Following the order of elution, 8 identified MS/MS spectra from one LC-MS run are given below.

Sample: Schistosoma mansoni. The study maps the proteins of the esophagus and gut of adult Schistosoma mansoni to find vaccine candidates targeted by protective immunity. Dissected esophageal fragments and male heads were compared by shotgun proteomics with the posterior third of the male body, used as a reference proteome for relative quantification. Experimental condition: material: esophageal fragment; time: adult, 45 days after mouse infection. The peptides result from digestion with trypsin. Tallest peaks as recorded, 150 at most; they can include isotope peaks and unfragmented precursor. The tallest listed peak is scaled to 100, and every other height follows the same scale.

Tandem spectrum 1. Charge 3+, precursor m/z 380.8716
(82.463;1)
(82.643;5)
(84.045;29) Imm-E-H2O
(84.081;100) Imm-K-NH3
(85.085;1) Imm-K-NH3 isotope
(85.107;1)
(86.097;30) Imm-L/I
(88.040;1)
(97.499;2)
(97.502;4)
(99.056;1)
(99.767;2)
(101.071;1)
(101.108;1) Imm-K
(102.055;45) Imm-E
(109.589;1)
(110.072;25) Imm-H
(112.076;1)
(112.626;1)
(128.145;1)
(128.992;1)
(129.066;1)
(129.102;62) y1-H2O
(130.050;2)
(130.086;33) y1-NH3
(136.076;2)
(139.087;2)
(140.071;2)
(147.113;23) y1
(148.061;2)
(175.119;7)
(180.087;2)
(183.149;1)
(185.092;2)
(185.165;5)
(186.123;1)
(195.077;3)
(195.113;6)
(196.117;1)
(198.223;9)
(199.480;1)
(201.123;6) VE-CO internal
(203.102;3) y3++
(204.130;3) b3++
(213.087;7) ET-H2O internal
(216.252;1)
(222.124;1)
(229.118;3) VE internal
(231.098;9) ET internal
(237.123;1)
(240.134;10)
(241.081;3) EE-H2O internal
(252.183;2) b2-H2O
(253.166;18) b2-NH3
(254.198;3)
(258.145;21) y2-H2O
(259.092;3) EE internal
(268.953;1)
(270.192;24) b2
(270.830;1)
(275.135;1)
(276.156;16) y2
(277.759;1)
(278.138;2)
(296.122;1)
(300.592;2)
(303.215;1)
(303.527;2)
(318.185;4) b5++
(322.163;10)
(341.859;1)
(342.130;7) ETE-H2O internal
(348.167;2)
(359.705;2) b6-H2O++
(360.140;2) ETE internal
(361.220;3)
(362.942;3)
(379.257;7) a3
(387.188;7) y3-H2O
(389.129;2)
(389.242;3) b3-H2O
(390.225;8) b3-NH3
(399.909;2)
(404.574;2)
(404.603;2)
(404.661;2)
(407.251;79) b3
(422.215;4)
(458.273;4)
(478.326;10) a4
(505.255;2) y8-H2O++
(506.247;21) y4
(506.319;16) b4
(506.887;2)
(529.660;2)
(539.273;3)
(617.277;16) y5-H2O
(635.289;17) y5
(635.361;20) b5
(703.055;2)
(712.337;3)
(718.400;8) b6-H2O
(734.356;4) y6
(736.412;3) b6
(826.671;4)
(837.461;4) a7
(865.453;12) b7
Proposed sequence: LRHVETEEK
Match probability: 0.99
Lower-ranked matches: n/a
Modifications: none; Molecular formula: C48H81N15O17; Observed mass: 1139.593 Da; Order taken from the database: L1-R2

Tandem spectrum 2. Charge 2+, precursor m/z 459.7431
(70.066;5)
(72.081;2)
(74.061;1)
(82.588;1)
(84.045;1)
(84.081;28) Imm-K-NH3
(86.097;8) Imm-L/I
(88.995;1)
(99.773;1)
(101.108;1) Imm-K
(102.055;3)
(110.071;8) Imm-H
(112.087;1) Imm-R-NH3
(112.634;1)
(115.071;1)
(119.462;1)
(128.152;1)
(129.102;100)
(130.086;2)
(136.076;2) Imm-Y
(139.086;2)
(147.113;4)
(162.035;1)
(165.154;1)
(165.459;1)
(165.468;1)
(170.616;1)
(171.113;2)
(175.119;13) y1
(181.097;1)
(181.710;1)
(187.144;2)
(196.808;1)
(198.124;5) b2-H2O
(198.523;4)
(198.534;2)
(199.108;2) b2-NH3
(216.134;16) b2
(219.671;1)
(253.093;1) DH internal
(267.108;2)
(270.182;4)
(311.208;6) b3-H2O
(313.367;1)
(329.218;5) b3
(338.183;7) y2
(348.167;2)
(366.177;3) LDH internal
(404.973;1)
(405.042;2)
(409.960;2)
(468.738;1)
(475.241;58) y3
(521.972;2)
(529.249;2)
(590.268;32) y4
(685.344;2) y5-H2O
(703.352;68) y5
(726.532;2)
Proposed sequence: SKLDHYR
Match probability: 0.99
Lower-ranked matches: n/a
Modifications: none; Molecular formula: C40H63N13O12; Organism: Schistosoma mansoni; Observed mass: 917.472 Da; Order taken from the database: S1-K2

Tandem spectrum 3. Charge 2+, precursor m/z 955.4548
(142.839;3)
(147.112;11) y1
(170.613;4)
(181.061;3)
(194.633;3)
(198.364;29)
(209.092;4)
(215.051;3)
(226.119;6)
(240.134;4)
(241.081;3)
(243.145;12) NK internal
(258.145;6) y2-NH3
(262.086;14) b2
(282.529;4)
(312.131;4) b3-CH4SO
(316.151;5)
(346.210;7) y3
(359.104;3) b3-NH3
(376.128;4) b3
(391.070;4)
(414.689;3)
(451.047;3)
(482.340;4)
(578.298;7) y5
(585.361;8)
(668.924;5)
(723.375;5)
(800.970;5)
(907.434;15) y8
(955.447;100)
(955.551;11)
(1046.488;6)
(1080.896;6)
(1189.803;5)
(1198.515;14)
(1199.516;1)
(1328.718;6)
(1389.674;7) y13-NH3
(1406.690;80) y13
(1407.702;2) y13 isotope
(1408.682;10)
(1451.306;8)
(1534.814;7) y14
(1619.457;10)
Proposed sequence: M[+15.9949]NNKPSTTLNSQTMAQK
Match probability: 0.90
Lower-ranked matches: n/a
Modifications: oxidation on M1; Molecular formula: C76H132N24O29S2; Observed mass: 1908.895 Da; Order taken from the database: M1-N2, P5-L9, N10-Q12, T13-M14, A15-Q16

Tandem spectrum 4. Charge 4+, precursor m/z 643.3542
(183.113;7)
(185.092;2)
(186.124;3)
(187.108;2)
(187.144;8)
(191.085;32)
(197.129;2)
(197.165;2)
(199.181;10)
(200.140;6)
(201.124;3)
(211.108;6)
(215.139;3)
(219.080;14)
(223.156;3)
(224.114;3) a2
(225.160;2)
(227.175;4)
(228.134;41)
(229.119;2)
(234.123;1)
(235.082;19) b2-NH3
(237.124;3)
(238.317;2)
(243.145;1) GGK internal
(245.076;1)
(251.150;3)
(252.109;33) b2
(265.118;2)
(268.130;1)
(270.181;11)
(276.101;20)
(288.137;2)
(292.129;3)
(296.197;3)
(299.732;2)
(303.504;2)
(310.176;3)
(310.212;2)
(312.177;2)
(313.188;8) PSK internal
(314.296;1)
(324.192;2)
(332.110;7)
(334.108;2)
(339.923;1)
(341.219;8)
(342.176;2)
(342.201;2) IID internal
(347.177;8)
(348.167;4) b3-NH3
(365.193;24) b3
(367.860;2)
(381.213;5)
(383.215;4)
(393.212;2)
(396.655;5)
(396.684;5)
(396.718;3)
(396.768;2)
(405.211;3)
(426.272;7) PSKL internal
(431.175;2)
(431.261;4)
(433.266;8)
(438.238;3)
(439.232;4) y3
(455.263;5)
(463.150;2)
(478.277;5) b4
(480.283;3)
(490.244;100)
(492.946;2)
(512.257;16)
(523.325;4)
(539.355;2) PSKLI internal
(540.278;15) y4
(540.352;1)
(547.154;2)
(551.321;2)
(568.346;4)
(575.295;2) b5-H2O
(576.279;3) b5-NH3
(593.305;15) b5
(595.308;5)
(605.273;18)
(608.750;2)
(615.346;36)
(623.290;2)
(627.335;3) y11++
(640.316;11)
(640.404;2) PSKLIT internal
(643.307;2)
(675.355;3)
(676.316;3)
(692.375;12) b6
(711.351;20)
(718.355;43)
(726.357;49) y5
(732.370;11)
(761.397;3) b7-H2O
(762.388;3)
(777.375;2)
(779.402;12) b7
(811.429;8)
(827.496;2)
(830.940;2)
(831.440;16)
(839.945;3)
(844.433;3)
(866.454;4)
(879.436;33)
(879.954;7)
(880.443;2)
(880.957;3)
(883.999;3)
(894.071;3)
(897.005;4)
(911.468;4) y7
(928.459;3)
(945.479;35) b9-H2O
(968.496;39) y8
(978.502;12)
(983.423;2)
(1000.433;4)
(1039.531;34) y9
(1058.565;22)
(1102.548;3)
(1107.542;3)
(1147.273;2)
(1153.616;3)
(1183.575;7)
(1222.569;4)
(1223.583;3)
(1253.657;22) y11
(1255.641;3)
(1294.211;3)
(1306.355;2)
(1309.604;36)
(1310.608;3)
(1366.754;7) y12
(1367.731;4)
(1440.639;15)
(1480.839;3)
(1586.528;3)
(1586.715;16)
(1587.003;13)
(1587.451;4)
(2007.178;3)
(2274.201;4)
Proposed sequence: NHIIDVSPSKLITIAGGKWTTYR
Match probability: 0.90
Lower-ranked matches: n/a
Modifications: none; Molecular formula: C117H188N32O33; Observed mass: 2569.388 Da; Order taken from the database: N1-H2, P8-L11, T13-I14, G17-K18, T21-R23
Another precursor seems to contribute: RLFQENSWLRDELAVAQEAHR (4+, m/z 642.83): y2 312.177, y3 383.215, y4 512.257, y5 640.316, y6 711.351

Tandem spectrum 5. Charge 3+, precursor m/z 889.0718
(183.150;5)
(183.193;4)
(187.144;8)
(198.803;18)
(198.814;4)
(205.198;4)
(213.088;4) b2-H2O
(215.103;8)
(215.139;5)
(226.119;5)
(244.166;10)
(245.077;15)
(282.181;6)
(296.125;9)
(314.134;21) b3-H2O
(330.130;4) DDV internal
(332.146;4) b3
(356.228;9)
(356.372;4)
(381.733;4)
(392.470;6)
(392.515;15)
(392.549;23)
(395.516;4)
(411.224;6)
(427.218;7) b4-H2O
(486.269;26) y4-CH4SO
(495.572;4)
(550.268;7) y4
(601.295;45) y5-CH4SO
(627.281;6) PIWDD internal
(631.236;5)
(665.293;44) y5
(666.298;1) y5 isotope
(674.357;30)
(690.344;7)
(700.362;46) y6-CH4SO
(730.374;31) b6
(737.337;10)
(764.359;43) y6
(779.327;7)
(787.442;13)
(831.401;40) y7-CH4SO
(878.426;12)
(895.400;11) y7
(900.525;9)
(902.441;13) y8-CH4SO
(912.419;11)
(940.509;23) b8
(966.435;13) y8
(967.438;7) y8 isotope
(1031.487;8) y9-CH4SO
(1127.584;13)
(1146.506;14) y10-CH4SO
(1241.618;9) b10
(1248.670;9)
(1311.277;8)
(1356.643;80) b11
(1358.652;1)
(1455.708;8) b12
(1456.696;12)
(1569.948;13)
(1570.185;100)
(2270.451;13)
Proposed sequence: [+42.0106]-TSTIERPIWDDVDEAMVDEVM[+15.9949]R
Match probability: 0.99
Lower-ranked matches: n/a
Modifications: acetylation on the N-terminus and oxidation on M21; Molecular formula: C112H177N29O42S2; Organism: Schistosoma mansoni; Observed mass: 2664.194 Da; Order taken from the database: T1-T3, I4-R6, P7-I8, W9-D10, D13-E14, E19-R22

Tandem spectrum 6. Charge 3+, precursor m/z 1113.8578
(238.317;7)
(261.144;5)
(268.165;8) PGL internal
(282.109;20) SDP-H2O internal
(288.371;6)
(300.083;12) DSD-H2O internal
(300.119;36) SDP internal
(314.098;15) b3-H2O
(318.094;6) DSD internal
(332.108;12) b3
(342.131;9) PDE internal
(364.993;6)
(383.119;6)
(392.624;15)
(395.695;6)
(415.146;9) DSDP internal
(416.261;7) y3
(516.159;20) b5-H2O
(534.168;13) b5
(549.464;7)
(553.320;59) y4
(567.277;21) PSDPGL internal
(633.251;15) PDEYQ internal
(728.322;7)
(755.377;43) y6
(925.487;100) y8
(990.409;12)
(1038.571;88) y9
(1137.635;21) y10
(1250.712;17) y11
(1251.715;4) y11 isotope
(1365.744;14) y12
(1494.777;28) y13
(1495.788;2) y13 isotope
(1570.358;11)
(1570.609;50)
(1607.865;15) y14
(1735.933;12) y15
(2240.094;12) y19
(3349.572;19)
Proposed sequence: DTDSDPSDPGLPDEYQLEDLVLGISDHIQR
Match probability: 0.90
Lower-ranked matches: n/a
Modifications: none; Molecular formula: C142H219N37O56; Organism: Schistosoma mansoni; Observed mass: 3338.552 Da; Order taken from the database: D1-D3, S4-D5, P6-L11, P12-Y15, G23-I24, S25-D26, I28-R30

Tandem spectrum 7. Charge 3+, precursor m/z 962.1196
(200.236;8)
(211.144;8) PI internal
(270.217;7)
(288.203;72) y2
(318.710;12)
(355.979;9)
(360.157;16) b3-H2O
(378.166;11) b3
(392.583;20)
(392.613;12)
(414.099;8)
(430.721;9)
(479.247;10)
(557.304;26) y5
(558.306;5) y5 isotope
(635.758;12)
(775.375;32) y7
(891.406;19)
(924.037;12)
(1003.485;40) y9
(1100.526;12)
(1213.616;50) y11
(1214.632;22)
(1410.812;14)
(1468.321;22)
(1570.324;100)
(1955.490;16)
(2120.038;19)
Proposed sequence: ETFIYQWLDTEMNPILDSMGPDLR
Match probability: 0.90
Lower-ranked matches: n/a
Modifications: none; Molecular formula: C129H194N30O41S2; Observed mass: 2883.337 Da; Order taken from the database: E1-F3, I4-N13, P14-I15, L16-D17, S18-M19, G20-D22, L23-R24

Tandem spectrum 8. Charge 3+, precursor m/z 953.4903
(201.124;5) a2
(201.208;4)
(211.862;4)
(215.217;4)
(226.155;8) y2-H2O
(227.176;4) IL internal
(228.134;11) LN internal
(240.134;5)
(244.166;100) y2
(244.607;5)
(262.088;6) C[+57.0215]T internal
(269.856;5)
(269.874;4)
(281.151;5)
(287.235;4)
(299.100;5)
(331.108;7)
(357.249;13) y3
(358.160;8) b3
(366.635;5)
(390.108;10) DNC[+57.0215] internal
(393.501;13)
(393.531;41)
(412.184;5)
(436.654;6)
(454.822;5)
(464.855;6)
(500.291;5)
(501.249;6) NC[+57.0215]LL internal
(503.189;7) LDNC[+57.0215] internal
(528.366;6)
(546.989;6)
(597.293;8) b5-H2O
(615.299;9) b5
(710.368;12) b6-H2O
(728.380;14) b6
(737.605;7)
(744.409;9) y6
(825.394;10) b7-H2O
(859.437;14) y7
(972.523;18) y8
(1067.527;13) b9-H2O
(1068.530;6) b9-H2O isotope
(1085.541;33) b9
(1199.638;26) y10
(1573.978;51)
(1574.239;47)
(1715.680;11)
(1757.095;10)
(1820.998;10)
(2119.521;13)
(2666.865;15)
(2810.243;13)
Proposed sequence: EVEKELDEIC[+57.0215]TSILNLLDNC[+57.0215]LLPK
Match probability: 0.90
Lower-ranked matches: n/a
Modifications: carbamidomethylation on C10 and carbamidomethylation on C20; Molecular formula: C123H208N30O43S2; Organism: Schistosoma mansoni; Observed mass: 2857.449 Da; Order taken from the database: E1-E3, K4-E5, D7-I9, C10-L14, N15-L16, N19-L21, P23-K24